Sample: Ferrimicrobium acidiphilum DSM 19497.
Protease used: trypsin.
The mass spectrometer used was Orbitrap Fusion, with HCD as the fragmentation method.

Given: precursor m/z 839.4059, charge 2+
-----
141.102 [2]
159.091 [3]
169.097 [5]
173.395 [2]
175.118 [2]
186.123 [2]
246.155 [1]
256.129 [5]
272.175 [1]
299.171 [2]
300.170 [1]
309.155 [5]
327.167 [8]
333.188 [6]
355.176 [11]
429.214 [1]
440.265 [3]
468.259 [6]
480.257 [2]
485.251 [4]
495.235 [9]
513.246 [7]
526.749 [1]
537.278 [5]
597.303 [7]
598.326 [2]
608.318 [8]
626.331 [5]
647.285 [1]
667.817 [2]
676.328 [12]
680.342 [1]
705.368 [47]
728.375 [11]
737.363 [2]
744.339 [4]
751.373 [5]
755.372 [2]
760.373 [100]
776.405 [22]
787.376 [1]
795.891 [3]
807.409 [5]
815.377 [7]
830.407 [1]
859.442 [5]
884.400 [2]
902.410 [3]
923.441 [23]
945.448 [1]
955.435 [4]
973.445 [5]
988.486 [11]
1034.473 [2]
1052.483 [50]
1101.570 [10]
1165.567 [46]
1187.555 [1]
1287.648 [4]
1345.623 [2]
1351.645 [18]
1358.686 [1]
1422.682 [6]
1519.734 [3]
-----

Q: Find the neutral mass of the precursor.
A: Neutral mass = 2 × (m/z − 1.00728) = 1676.797 Da.

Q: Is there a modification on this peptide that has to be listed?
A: Yes: oxidation on M8.

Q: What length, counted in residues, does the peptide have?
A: Residues: 16.

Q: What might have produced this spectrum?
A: SAPAWLEM(+15.99)APAGFSAR (almost certain)

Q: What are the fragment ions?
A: 141.102 [int AP-CO]; 159.091 [imm(W)]; 169.097 [int AP]; 175.118 [y1]; 246.155 [y2]; 256.129 [b3]; 272.175 [int WL-CO]; 299.171 [a4]; 300.170 [int WL]; 309.155 [b4-H2O]; 327.167 [b4]; 333.188 [y3]; 355.176 [int PAW]; 429.214 [int WLE]; 468.259 [int PAWL]; 480.257 [y4]; 485.251 [a5]; 495.235 [b5-H2O]; 513.246 [b5]; 526.749 [y10^2+]; 537.278 [y5]; 597.303 [int PAWLE]; 608.318 [y6]; 626.331 [b6]; 667.817 [y12-NH3^2+]; 676.328 [y12^2+]; 705.368 [y7]; 728.375 [y14-CH4SO^2+]; 737.363 [b7-H2O]; 744.339 [int PAWLEM(+15.99)]; 751.373 [y14-H2O^2+]; 755.372 [b7]; 760.373 [y14^2+]; 776.405 [y8]; 787.376 [y15-NH3^2+]; 795.891 [y15^2+]; 807.409 [p-CH4SO^2+]; 830.407 [p-H2O^2+]; 859.442 [y9-CH4SO]; 884.400 [b8-H2O]; 902.410 [b8]; 923.441 [y9]; 945.448 [a9]; 955.435 [b9-H2O]; 973.445 [b9]; 988.486 [y10-CH4SO]; 1034.473 [y10-H2O]; 1052.483 [y10]; 1101.570 [y11-CH4SO]; 1165.567 [y11]; 1287.648 [y12-CH4SO]; 1345.623 [b13]; 1351.645 [y12]; 1358.686 [y13-CH4SO]; 1422.682 [y13]; 1519.734 [y14]

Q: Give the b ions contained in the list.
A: b3, b4, b5, b6, b7, b8, b9 and b13.